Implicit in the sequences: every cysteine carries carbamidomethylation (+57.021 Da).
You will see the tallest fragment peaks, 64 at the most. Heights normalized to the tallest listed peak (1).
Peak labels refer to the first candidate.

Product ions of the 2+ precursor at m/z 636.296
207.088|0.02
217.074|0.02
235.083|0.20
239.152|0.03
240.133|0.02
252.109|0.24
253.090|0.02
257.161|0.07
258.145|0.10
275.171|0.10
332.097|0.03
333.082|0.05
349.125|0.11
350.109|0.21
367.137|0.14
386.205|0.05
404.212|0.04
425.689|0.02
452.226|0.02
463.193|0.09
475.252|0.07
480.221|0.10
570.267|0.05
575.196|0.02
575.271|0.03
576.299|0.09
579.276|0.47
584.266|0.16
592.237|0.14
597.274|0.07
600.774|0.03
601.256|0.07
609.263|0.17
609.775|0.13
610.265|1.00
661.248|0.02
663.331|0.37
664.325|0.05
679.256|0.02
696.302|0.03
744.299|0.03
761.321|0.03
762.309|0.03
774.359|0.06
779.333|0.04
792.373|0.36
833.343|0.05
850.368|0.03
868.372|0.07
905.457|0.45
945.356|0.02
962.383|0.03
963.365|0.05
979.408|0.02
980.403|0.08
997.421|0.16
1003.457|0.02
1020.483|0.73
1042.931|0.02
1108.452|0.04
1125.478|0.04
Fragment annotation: {"275.17": "y2 +QK", "404.21": "y3 +E", "475.25": "y4 +A", "576.30": "y5 +T", "663.33": "y6 +S", "792.37": "y7 +E", "905.46": "y8 +L", "1020.48": "y9 +D", "579.28": "y10²⁺ +H", "252.11": "b2 +NH", "367.14": "b3 +D", "480.22": "b4 +L", "609.26": "b5 +E", "868.37": "b8 +STA", "997.42": "b9 +E", "1125.48": "b10 +Q", "257.16": "y2-H2O", "258.15": "y2-NH3", "386.21": "y3-H2O", "774.36": "y7-H2O", "1003.46": "y9-NH3", "570.27": "y10-H2O²⁺", "235.08": "b2-NH3", "349.13": "b3-H2O", "350.11": "b3-NH3", "463.19": "b4-NH3", "592.24": "b5-NH3", "779.33": "b7-H2O", "850.37": "b8-H2O", "425.69": "b8-H2O²⁺", "979.41": "b9-H2O", "980.40": "b9-NH3", "1108.45": "b10-NH3", "452.23": "a4"}
What it could be:
1. NHDLESTAEQK (firm)
Modified residues: none
Calculated mass: 1270.5790 Da
Share of listed intensity explained: 71%
Backbone bonds with an ion: 10 of 10
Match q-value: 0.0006
From protein: Sporozoite and liver stage tryptophan-rich protein, putative (PF3D7_0830500, Q8IBD1)
Residues: 639-649
Protein's organism: Plasmodium falciparum
Peptide ends: one end was not made by the enzyme
Order taken from the database: none

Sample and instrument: The sample material stems from Plasmodium falciparum 3D7. The sample: material: schizonts (in human erythrocytes); extract: anti-HA immunoprecipitate, SDS-PAGE gel band; fraction: gel band D. Digestion of the proteins employed trypsin. Tandem mass spectra were obtained on Orbitrap Fusion Lumos by means of CID fragmentation.